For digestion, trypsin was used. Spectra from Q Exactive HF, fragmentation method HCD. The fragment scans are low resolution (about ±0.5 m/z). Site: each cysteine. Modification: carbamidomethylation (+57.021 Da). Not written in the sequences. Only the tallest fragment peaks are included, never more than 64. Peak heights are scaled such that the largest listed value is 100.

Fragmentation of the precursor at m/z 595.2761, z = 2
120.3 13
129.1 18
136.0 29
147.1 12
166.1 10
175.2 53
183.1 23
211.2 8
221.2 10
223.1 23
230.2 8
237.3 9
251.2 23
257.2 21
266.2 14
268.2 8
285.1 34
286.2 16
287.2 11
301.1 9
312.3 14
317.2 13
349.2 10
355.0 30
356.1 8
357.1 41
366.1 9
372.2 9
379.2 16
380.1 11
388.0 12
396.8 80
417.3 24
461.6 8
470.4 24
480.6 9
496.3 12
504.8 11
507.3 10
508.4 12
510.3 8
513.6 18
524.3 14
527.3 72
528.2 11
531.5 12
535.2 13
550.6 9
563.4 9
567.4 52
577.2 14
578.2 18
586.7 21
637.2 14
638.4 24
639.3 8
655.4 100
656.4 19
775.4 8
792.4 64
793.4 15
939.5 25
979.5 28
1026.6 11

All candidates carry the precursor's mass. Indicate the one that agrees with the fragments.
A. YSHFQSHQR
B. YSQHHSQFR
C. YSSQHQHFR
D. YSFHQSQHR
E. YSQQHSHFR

Best fit: D

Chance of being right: 99%
Ions assigned:
175.2 y1
223.1 a2
251.2 b2
312.3 y2
396.8 y6^2
470.4 y7^2
507.3 a4
510.3 y4-NH3
527.3 y4
528.2 y4 13C
535.2 b4
638.4 y5-NH3
639.3 y5-NH3 13C
655.4 y5
656.4 y5 13C
775.4 y6-NH3
792.4 y6
793.4 y6 13C
939.5 y7
1026.6 y8